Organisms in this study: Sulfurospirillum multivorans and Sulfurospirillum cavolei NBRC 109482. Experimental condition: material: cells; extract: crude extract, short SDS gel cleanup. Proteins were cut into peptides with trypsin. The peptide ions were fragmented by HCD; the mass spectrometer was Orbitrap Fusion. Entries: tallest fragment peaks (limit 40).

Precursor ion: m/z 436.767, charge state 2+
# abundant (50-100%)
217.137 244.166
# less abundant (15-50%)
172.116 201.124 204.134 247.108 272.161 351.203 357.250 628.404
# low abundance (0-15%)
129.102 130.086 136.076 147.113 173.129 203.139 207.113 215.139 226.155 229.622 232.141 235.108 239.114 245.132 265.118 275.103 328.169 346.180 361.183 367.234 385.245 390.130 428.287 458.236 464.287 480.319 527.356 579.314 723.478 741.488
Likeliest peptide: MLTVALPK - confident, 99%
PTMs: none | Chemical formula: C40H73N9O10S | Monoisotopic mass: 871.5201 Da | Matched intensity: 69% | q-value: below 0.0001
Fragment matches: y(1)-H2O at 129.102, y(1)-NH3 at 130.086, y(1) at 147.113, internal TV-CO at 173.129, internal TV at 201.124, internal LT at 215.139, a(2) at 217.137, y(2)-H2O at 226.155, y(2) at 244.166, b(2) at 245.132, internal TVA at 272.161, b(3)-H2O at 328.169, b(3) at 346.180, y(3) at 357.250, internal LTVA at 385.245, y(4) at 428.287, y(5) at 527.356, y(6) at 628.404, y(7)-H2O at 723.478, y(7) at 741.488